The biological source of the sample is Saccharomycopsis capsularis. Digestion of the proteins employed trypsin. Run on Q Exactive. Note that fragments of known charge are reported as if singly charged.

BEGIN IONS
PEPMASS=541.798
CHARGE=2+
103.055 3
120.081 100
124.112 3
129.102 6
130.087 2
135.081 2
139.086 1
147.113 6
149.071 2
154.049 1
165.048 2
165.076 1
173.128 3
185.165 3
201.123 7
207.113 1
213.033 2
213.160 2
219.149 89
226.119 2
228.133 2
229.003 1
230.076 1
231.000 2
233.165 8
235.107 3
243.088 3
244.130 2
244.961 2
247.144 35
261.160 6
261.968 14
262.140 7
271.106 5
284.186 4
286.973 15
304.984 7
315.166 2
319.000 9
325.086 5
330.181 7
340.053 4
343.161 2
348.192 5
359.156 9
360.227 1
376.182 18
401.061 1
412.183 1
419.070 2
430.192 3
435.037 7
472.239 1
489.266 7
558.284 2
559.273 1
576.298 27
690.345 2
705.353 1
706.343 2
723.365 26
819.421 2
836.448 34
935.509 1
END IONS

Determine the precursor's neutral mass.
In daltons, 1081.581, from (m/z − 1.00728) × 2.

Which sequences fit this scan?
1) FVIADKFDK: 98%

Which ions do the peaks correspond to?
m/z 120.08: immonium F
m/z 129.10: y1-H2O
m/z 130.09: y1-NH3
m/z 147.11: y1
m/z 185.17: internal-VI-CO
m/z 213.16: internal-VI
m/z 219.15: a2
m/z 244.13: y2-H2O
m/z 247.14: b2
m/z 262.14: y2
m/z 315.17: internal-ADK
m/z 360.23: b3
m/z 705.35: y6-H2O
m/z 706.34: y6-NH3
m/z 723.37: y6
m/z 819.42: y7-NH3
m/z 836.45: y7
m/z 935.51: y8